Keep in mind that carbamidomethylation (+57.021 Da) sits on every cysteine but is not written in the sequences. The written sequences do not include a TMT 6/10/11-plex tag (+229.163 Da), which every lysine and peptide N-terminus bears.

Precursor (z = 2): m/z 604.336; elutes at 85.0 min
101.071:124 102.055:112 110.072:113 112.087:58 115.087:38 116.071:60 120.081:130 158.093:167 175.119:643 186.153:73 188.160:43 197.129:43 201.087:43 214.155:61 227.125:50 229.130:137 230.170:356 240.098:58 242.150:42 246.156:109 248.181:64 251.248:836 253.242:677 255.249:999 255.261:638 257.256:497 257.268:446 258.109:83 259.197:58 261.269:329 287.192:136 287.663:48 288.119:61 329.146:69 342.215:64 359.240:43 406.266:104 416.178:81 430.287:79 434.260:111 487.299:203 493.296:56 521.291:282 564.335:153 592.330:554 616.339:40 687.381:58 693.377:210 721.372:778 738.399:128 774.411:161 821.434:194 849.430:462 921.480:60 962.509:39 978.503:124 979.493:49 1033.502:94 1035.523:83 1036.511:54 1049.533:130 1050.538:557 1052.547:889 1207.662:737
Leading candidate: GFSAEQLAR
ID confidence: almost certain, 99%
Modified residues: only the fixed ones
Theoretical neutral mass: 1206.6560 Da
Source protein: Dolichyl-diphosphooligosaccharide--protein glycosyltransferase subunit MAGT1 (A0A3Q2EEY8)
Residues: 153-161
Protein's organism: Cyprinodon variegatus
Ions assigned:
imm. Q	101.071
imm. E	102.055
imm. R-NH3	112.087
imm. F	120.081
y1-NH3	158.093
y1	175.119
y2-NH3	229.130
intact tag	230.170
y2	246.156
a1	259.197
b1	287.192
internal-SAE	288.119
internal-AEQ	329.146
y3-NH3	342.215
y3	359.240
a2	406.266
internal-SAEQ	416.178
b2	434.260
y4	487.299
a3	493.296
b3	521.291
a4	564.335
b4	592.330
y5	616.339
y6	687.381
a5	693.377
b5	721.372
y7	774.411
a6	821.434
b6	849.430
y8	921.480
b7	962.509
precursor	1207.662

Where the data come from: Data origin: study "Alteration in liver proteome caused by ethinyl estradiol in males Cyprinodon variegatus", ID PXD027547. The sample is from Cyprinodon variegatus. Sample conditions: run type: fraction series; material: liver; sex: male; TMT mix: 5 ethinyl estradiol 100 ng/L pools and 5 solvent control (DMSO) pools; time: 7 days exposure. For digestion, trypsin was used. For these measurements the instrument was LTQ Orbitrap Elite.